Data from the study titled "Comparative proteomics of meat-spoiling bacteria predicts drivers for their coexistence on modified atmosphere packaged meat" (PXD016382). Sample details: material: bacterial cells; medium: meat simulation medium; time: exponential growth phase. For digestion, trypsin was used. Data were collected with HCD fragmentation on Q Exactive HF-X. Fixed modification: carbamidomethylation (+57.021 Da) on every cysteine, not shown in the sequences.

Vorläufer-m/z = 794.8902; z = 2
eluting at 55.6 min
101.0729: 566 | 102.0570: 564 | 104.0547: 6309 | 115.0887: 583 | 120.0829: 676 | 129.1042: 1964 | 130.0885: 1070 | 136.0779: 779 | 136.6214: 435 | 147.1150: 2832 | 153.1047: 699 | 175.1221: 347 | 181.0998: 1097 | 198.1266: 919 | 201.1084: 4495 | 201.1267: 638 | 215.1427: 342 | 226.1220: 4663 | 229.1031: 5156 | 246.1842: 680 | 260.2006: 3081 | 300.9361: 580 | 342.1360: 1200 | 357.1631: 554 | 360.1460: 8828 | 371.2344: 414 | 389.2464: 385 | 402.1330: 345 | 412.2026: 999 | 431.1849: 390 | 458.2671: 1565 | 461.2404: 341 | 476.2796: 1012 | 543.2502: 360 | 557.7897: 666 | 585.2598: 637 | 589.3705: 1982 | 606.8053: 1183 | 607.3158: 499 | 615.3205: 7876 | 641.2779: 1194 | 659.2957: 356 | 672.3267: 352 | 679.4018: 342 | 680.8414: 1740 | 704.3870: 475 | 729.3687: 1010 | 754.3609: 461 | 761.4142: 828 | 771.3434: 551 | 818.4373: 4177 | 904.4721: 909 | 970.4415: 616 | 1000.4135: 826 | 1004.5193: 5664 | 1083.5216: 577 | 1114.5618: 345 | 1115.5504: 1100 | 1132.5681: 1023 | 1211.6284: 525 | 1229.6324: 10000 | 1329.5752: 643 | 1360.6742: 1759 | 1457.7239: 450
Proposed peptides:
  MPMPQWGGDLSELK (secure)
Modifications: none
Calculated mass: 1587.7425 Da
Precursor error: +14.7 ppm
Intensity explained: 86%
Bond coverage: 12 of 13
Species: Brochothrix thermosphacta
Measured neutral mass: 1587.766 Da
Ion assignments:
ion	m/z
y11	1229.6324
b3	360.1460
y11^2	615.3205
imm. M	104.0547
y9	1004.5193
b2	229.1031
int. PQ	226.1220
a2	201.1084
y8	818.4373
y2	260.2006
y1	147.1150
y1-H2O	129.1042
y12	1360.6742
y12^2	680.8414
y4-H2O	458.2671
b3-H2O	342.1360
int. PQWGGD	641.2779
y11-NH3^2	606.8053
y10-NH3	1115.5504
y1-NH3	130.0885
y4	476.2796
y13^2	729.3687
int. PQW	412.2026
int. PQ-CO	198.1266
y7	761.4142
b9	1000.4135
y10-H2O^2	557.7897
b12	1329.5752
int. LS	201.1267
b5	585.2598
imm. Q	101.0729
imm. E	102.0570
int. MPQ	357.1631
b6	771.3434
y11-H2O	1211.6284
y6	704.3870
y13	1457.7239
y3-H2O	371.2344
y3	389.2464
y12-NH3^2	672.3267
y10-H2O	1114.5618